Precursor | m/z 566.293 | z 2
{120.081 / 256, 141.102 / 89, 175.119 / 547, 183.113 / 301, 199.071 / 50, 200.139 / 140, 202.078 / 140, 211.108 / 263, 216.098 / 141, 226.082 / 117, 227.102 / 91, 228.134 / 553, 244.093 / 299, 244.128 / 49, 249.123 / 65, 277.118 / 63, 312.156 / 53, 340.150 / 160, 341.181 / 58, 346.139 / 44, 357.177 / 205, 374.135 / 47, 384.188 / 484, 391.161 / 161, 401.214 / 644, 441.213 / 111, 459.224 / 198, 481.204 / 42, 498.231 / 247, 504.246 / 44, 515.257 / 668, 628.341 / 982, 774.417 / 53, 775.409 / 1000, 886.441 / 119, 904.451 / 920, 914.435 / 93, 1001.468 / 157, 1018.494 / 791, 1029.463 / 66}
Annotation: 175.119 y1; 401.214 y3; 515.257 y4; 628.341 y5; 775.409 y6; 904.451 y7; 1018.494 y8; 228.134 b2; 357.177 b3; 504.246 b4; 384.188 y3-NH3; 498.231 y4-NH3; 886.441 y7-H2O; 1001.468 y8-NH3; 211.108 b2-NH3; 340.150 b3-NH3; 200.139 a2; 216.098 int(NE-CO); 226.082 int(NE-H2O); 227.102 int(PE); 244.093 int(NE); 249.123 int(EF-CO); 277.118 int(EF); 391.161 int(NEF); 120.081 F immonium
Possible sequences:
  INEFLNPER (confidence 0.99)
Mods: none; Chemical formula: C50H78N14O16; Monoisotopic mass: 1130.5720 Da; Bonds covered: 7 of 8; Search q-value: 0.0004; Observed mass: 1130.571 Da; Order not fixed by the main ion series: P7-E8

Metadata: Species sampled: Chryseobacterium sp. P567. The sample: strain: WX1; material: cells; time: 24 h; medium: doxycycline degradation medium. Digestion: trypsin. Tandem mass spectra were obtained on Orbitrap Exploris 480 by means of HCD fragmentation.